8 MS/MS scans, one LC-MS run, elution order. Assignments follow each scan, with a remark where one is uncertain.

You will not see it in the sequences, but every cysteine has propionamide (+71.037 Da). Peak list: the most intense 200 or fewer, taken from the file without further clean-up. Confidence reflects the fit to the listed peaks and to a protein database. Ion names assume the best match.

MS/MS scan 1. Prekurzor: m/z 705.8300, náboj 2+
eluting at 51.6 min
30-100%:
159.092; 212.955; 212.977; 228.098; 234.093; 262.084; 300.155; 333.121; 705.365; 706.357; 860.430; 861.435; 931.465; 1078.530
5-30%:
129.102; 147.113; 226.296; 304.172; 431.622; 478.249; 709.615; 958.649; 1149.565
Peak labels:
y1	147.11
y4	478.25
y8	860.43
y9	931.47
y10	1078.53
y11	1149.57
b2	262.08
b3	333.12
y1-H2O	129.10
a2	234.09
y8+i	861.44
What it could be:
#1 SCAFAPADVTSE(me)K | 0.85
Mods: methylation on E12
Bonds covered: 6 of 12
Protein match: 3-hydroxyacyl-CoA dehydrogenase type-2 (HSD17B10, O02691)
Taxon: Bos taurus
Measured neutral mass: 1409.645 Da
Stretches of unproven order: S1-C2, P6-V9, T10-E12

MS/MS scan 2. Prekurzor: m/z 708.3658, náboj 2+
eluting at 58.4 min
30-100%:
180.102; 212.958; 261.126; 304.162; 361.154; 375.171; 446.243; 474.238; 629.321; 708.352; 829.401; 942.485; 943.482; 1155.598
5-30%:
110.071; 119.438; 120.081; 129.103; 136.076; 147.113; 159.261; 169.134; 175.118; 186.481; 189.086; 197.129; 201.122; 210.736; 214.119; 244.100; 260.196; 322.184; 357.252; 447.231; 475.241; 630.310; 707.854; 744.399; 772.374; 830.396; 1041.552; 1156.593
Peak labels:
y1	175.12
y2	304.16
y5	629.32
y6	772.37
y7	829.40
y8	942.49
y9	1041.55
y10	1155.60
b2	261.13
b3	375.17
b4	474.24
b2-CH4SO	197.13
a4	446.24
int(NV)	214.12
int(M(ox)NV)	361.15
b4+i	475.24
y8+i	943.48
y10+i	1156.59
What it could be:
#1 IM(ox)NVIGE(me)PIDER | 0.90
Mods: oxidation on M2 and methylation on E7
Bonds covered: 8 of 11
Protein match: ATP synthase F(1) complex catalytic subunit beta, mitochondrial (ATP5F1B, P00829)
Taxon: Bos taurus
Measured neutral mass: 1414.717 Da
Stretches of unproven order: I1-M2, P8-D10

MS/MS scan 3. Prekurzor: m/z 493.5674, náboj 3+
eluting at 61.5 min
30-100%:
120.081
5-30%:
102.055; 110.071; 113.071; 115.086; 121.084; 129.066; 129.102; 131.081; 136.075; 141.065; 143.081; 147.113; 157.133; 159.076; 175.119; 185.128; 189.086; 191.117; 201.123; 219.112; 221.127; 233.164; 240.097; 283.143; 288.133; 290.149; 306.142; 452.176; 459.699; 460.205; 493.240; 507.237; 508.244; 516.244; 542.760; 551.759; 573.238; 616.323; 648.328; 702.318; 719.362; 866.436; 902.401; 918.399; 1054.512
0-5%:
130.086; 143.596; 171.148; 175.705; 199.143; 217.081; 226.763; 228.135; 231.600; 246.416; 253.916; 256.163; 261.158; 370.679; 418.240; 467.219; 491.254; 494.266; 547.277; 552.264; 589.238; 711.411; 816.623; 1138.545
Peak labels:
y1	147.11
y4	589.24
y5	702.32
y7	918.40
y7²⁺	459.70
y8²⁺	516.24
y9²⁺	551.76
b2	159.08
b3	306.14
b7	648.33
y1-H2O	129.10
y1-NH3	130.09
y8-H2O²⁺	507.24
y9-H2O²⁺	542.76
b2-H2O	141.07
b3-H2O	288.13
a2	131.08
int(AA-CO)	115.09
int(AA)	143.08
int(AL-CO)	157.13
int(AL)	185.13
int(SE-CO)	189.09
int(FA-CO)	191.12
int(LS)	201.12
int(SE)	217.08
int(FA)	219.11
int(AAL)	256.16
int(FAA)	290.15
Imm-E	102.06
Imm-H	110.07
Imm-F	120.08
Imm-F+i	121.08
y7²⁺+i	460.21
y9²⁺+i	552.26
What it could be:
#1 GTFAALSELH(ox)CDK | 0.55
Measured neutral mass: 1477.680 Da

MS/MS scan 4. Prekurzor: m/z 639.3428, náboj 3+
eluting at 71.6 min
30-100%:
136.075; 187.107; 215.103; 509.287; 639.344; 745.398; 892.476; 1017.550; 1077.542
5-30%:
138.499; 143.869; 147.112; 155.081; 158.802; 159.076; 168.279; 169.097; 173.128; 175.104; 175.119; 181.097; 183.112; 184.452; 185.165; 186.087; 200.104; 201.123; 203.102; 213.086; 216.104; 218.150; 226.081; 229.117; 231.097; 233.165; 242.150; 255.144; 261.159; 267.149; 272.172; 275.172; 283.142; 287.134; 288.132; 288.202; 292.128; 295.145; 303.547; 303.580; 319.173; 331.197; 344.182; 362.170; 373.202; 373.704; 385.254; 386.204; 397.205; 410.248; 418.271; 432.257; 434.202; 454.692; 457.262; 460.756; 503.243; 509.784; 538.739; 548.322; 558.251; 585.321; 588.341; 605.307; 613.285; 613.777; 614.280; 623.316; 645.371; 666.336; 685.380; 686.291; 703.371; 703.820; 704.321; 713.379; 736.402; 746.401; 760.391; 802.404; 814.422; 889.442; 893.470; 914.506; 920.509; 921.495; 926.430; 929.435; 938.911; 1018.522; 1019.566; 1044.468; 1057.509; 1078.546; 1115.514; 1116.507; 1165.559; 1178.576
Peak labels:
y1	147.11
y2	218.15
y4	418.27
y8	920.51
y8²⁺	460.76
y9	1017.55
y9²⁺	509.29
b2	231.10
b3	344.18
b4	457.26
b5	585.32
y2-NH3	201.12
b2-H2O	213.09
a2	203.10
Imm-Y	136.08
y9²⁺+i	509.78
What it could be:
#1 TELLQAQNPPELYLSAK via the M+1 peak | 0.85
#2 TELLQAQN(deam)PPELYLSAK | 0.10
The extra dalton could be deamidation or an isotope peak.
Mods: none
Bonds covered: 9 of 16
Protein match: BAG family molecular chaperone regulator 5 (BAG5, Q2TA08)
Taxon: Bos taurus
Measured neutral mass: 1915.007 Da (M+1 peak)
Stretches of unproven order: T1-E2, A6-N8, P10-Y13, L14-S15

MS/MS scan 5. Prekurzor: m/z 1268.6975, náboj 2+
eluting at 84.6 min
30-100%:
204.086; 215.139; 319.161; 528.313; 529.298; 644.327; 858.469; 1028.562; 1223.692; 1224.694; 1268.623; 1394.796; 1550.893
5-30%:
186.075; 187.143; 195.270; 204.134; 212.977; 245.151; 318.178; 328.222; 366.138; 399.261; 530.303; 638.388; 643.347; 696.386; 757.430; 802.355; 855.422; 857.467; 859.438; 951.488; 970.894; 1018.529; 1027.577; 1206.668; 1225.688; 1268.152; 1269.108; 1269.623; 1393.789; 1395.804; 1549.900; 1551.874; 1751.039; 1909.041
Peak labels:
y2	204.13
y3	319.16
y5	529.30
y6	644.33
y8	858.47
y10	1028.56
y12	1224.69
y14	1394.80
y16	1550.89
y20	1909.04
b2	215.14
b3	328.22
b4	399.26
y12-H2O	1206.67
b9-H2O	855.42
a2	187.14
y5+i	530.30
y12+i	1225.69
y14+i	1395.80
What it could be:
#1 TLIANDGTSLGVGLPVGITIDPIN(deam)GK | 0.75
Measured neutral mass: 2535.380 Da

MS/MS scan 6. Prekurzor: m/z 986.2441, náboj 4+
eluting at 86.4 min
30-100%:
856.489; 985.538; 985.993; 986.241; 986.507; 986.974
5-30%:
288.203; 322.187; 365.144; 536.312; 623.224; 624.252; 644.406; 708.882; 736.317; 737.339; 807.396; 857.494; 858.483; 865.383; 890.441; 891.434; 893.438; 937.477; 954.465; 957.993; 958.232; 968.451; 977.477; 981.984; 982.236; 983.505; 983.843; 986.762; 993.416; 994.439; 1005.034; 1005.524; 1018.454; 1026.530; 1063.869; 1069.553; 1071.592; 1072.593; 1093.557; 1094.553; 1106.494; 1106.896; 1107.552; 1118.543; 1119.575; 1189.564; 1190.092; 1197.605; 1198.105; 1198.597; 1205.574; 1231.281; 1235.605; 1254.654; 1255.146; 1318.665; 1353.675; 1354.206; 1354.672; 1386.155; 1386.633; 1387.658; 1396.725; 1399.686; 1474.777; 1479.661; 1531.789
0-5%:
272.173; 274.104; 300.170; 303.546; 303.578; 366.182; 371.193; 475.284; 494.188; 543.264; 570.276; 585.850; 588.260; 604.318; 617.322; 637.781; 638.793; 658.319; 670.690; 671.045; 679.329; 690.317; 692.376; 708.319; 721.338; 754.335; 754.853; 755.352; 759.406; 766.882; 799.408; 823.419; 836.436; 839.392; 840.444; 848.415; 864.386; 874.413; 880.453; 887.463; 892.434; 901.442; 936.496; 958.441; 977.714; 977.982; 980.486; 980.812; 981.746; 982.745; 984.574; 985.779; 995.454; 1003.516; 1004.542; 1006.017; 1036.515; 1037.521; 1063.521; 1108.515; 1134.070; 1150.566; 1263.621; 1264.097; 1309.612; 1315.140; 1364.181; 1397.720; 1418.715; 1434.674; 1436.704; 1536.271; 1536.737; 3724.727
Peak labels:
y2	288.20
y6	644.41
y8	856.49
y9	984.57
y10²⁺	536.31
y11²⁺	585.85
y13²⁺	708.88
y14	1531.79
y17²⁺	936.50
y18²⁺	1005.03
y19²⁺	1069.55
y20²⁺	1134.07
y22²⁺	1254.65
y23²⁺	1318.67
y24²⁺	1354.21
y26²⁺	1474.78
y26³⁺	983.51
y27³⁺	1026.53
y29³⁺	1106.90
y32³⁺	1231.28
b3	366.18
b5	624.25
b6	737.34
b8	994.44
b9	1107.55
b10	1235.61
b12	1434.67
b21²⁺	1263.62
b23²⁺	1386.63
y21-NH3²⁺	1189.56
b16-H2O²⁺	958.44
b20-NH3²⁺	1197.61
prec-H2O⁴⁺	981.75
prec-NH3⁴⁺	981.98
prec⁴⁺	986.24
int(EIQ)	371.19
y8+i	857.49
prec-NH3⁴⁺+i	982.24
y26³⁺+i	983.84
b20-NH3²⁺+i	1198.11
b20-NH3²⁺+2i	1198.60
y22²⁺+i	1255.15
What it could be:
#1 LHDEEIQELQAQIQEQ(deam)HVQIDMDVSKPDLTAALR | 0.85
#2 LHDEEIQELQAQIQEQHVQ(deam)IDMDVSKPDLTAALR | 0.05
These differ only in where the modification sits.
Mods: deamidation on Q16
Bonds covered: 22 of 33
Protein match: Vimentin (VIM, P48616)
Taxon: Bos taurus
Measured neutral mass: 3940.947 Da
Stretches of unproven order: L1-H2, I13-Q14, V18-I20, M22-D23, P27-D28, L29-A32, L33-R34

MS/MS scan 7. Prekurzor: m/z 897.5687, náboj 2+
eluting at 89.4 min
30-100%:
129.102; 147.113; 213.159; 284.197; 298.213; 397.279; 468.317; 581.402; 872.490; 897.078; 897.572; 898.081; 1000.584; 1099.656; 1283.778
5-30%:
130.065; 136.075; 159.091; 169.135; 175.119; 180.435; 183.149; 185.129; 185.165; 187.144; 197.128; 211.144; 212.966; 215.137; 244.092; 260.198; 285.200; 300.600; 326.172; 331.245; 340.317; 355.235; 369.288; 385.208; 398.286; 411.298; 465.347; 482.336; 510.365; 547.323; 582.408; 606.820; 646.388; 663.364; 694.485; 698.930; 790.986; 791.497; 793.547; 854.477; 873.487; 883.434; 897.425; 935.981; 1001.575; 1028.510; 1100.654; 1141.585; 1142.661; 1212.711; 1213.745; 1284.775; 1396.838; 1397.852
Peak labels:
y1	147.11
y2	260.20
y4	547.32
y5	646.39
y7	872.49
y8	1000.58
y9	1099.66
y11	1283.78
y12	1396.84
y12²⁺	698.93
y14²⁺	790.99
b2	213.16
b3	284.20
b4	397.28
b5	510.37
b6	581.40
b7	694.49
b8	793.55
y1-H2O	129.10
y7-H2O	854.48
a2	185.17
a4	369.29
int(LA)	185.13
int(TL-CO)	187.14
int(TL-H2O)	197.13
int(TL)	215.14
int(LAL)	298.21
int(PEV)	326.17
int(LALL)	411.30
Imm-W	159.09
b3+i	285.20
b4+i	398.29
b6+i	582.41
y7+i	873.49
y9+i	1100.65
y11+i	1284.78
y12+i	1397.85
What it could be:
#1 VLALLALVKPEVWTLK via the M+1 peak | 0.99
Mods: none
Bonds covered: 12 of 15
Protein match: Proteasome activator complex subunit 2 (PSME2, Q5E9G3)
Taxon: Bos taurus
Measured neutral mass: 1793.123 Da (M+1 peak)
Stretches of unproven order: V1-L2, P10-E11, W13-T14

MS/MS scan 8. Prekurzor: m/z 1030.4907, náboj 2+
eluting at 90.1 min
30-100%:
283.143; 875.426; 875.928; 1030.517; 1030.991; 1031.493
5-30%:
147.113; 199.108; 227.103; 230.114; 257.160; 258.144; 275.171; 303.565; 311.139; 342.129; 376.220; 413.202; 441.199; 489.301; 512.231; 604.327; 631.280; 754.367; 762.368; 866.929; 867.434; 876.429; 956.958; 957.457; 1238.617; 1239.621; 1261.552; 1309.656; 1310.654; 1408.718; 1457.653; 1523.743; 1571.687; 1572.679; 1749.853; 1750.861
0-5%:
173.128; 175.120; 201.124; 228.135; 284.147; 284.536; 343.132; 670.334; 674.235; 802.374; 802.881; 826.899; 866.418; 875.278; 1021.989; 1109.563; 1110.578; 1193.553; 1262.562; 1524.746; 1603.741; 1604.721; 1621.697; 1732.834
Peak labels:
y1	147.11
y2	275.17
y3	376.22
y4	489.30
y6	754.37
y9	1109.56
y10	1238.62
y11	1309.66
y12	1408.72
y13	1523.74
y13²⁺	762.37
y14²⁺	826.90
y15	1749.85
y15²⁺	875.43
y16²⁺	956.96
b2	311.14
b10	1193.55
b13	1571.69
y2-H2O	257.16
y2-NH3	258.14
y15-NH3	1732.83
y15-H2O²⁺	866.42
y15-NH3²⁺	866.93
a2	283.14
prec-NH3²⁺	1021.99
int(PE-CO)	199.11
int(PE)	227.10
int(TQ)	230.11
int(PED)	342.13
int(PEDV)	441.20
int(PEDVA)	512.23
a2+i	284.15
int(PED)+i	343.13
y15-NH3²⁺+i	867.43
y15²⁺+i	875.93
y15²⁺+2i	876.43
y16²⁺+i	957.46
y10+i	1239.62
y11+i	1310.65
y13+i	1524.75
b13+i	1572.68
y15+i	1750.86
What it could be:
#1 FYPEDVAEELIQDITQK plus a sodium ion in place of a proton (+21.982 Da), site not determined | 0.90
Protein match: Ezrin (EZR, P31976)
Taxon: Bos taurus
Measured neutral mass: 2058.967 Da

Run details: The biological source of the sample is Bos taurus. The sample: strain: German Holstein; material: kidney cortex and medulla; medium: total mixed ration, 15% crude protein. Enzyme: trypsin. Acquired on Q Exactive HF.